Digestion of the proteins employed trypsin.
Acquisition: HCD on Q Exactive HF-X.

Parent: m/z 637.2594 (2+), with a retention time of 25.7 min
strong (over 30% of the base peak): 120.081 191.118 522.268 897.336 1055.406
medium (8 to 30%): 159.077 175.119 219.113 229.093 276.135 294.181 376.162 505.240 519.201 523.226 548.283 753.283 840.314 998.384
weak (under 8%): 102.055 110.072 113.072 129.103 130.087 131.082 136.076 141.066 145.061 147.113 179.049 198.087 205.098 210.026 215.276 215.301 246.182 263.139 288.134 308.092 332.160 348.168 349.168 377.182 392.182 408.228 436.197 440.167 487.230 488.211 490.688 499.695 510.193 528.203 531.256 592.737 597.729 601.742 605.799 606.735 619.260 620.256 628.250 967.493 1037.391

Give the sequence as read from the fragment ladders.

Precursor m/z 637.2594, charge 2+, neutral mass 1272.504 Da.

From a start of water plus a proton (19.018), the y ions read from the C-terminal end:
y1 175.119: +156.101 = R
y? 349.168: +174.049 = perhaps S + S
y? 436.197: +87.029 = S
y? 523.226: +87.029 = S
y? 753.283: +230.057 = perhaps D + D
y? 840.314: +87.031 = S
y? 897.336: +57.022 = G
y? 998.384: +101.048 = T
y? 1055.406: +57.022 = G
Remaining mass between the last y ion and MH+: 218.11 = maybe A + F; order not shown

For the b series, read from the N-terminus and start from a proton (1.007):
b2 219.113: +218.106 = maybe A + F; order not shown
b3 276.135: +57.022 = G
b4 377.182: +101.047 = T

These steps get as far as <gap 218.106>GTGS<gap 230.057>SS<gap 174.049>R, leaving the gaps open.

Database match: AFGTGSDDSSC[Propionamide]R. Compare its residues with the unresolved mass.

Gap 218.106 -> AF (218.106)
Gap 230.057 -> DD (230.054)
Gap 174.049 -> C[Propionamide] (174.046)
Peptide mass: 1272.504 Da (calculated).

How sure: 90%
Fragment matches:
| m/z | ion |
|---|---|
| 120.081 | imm(F) |
| 131.082 | int(GT-CO) |
| 141.066 | int(GT-H2O) |
| 145.061 | int(GS) |
| 159.077 | int(GT) |
| 175.119 | y1 |
| 191.118 | a2 |
| 205.098 | int(FG) |
| 219.113 | b2 |
| 276.135 | b3 |
| 349.168 | y2 |
| 377.182 | b4 |
| 436.197 | y3 |
| 440.167 | y8-H2O^2 |
| 490.688 | y9-H2O^2 |
| 499.695 | y9^2 |
| 519.201 | y10-H2O^2 |
| 523.226 | y4 |
| 528.203 | y10^2 |
| 592.737 | y11-H2O^2 |
| 601.742 | y11^2 |
| 628.250 | precursor-H2O^2 |
| 753.283 | y6 |
| 840.314 | y7 |
| 897.336 | y8 |
| 998.384 | y9 |
| 1037.391 | y10-H2O |
| 1055.406 | y10 |